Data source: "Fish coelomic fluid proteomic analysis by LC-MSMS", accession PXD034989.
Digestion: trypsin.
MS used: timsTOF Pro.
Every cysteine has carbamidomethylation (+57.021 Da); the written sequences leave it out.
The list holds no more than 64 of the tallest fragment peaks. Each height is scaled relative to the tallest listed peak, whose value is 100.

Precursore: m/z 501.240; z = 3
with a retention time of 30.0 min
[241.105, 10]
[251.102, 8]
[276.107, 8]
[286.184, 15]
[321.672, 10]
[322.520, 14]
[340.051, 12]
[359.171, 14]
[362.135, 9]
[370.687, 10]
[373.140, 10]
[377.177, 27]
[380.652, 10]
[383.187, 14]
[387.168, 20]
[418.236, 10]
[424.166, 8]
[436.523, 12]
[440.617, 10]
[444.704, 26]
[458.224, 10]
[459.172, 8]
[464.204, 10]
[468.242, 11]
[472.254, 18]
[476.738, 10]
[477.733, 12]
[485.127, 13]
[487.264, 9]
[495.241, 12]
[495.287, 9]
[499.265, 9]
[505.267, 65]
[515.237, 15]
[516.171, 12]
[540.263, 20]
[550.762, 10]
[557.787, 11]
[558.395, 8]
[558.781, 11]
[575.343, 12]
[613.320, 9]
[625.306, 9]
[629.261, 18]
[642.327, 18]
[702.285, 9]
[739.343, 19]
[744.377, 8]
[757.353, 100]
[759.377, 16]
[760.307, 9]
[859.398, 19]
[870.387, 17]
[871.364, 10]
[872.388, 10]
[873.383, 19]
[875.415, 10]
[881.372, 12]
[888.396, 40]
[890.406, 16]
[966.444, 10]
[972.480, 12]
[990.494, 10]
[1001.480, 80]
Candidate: (-17.03)-QEFLLMDHSDRK - high, 99%
Mods: cyclisation to pyroglutamate on the N-terminus
Molecular formula: C65H100N18O21S
Source protein: VWFA domain-containing protein (A0A8C9XHF1)
Precursor neutral mass: 1500.698 Da
Annotation: 286.184 = y2-NH3, 321.672 = y5 2+, 418.236 = y3, 444.704 = y7 2+, 487.264 = y4-H2O, 495.241 = precursor-H2O 3+, 505.267 = y4, 557.787 = y9 2+, 625.306 = y5-NH3, 642.327 = y5, 739.343 = y6-H2O, 757.353 = y6, 870.387 = y7-H2O, 871.364 = y7-NH3, 888.396 = y7, 1001.480 = y8